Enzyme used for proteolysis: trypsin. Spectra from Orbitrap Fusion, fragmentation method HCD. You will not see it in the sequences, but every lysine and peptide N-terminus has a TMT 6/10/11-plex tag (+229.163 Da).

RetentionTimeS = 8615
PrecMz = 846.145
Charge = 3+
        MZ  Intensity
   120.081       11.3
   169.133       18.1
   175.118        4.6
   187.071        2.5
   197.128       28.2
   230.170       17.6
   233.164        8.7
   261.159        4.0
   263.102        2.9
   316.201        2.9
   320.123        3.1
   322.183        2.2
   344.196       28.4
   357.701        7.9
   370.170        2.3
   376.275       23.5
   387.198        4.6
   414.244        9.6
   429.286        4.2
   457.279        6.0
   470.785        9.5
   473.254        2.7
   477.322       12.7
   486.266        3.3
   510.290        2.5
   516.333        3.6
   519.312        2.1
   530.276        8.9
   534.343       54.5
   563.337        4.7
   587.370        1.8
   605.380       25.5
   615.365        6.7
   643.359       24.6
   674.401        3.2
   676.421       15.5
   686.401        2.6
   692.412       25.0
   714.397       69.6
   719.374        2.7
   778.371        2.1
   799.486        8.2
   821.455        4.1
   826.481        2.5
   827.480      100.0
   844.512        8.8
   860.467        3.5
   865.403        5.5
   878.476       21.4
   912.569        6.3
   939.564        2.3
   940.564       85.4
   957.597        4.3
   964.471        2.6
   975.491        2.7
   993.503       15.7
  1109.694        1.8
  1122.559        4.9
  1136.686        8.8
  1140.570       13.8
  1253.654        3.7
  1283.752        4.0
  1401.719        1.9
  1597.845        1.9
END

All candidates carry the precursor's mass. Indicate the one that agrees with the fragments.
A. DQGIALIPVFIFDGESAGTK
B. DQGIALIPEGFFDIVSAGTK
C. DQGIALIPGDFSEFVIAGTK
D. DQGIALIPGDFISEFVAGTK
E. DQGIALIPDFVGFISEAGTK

The answer is A. Matched b and y ions: 18 for A, 12 for B, 10 for C, 10 for D and 11 for E.

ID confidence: strong
Peak assignments:
376.275 y1
477.322 y2
534.343 y3
605.380 y4
692.412 y5
821.455 y6
878.476 y7
993.503 y8
1140.570 y9
1253.654 y10
473.254 b2
530.276 b3
643.359 b4
714.397 b5
827.480 b6
940.564 b7
1136.686 b9
1283.752 b10
516.333 y3-H2O
587.370 y4-H2O
674.401 y5-H2O
860.467 y7-H2O
975.491 y8-H2O
1122.559 y9-H2O
615.365 a4
686.401 a5
799.486 a6
912.569 a7
169.133 int(PV-CO)
187.071 int(GE)
197.128 int(PV)
233.164 int(FI-CO)
261.159 int(FI)
263.102 int(FD)
320.123 int(FDG)
344.196 int(PVF)
457.279 int(IPVF)
719.374 int(PVFIFD)
120.081 immonium F
230.170 intact tag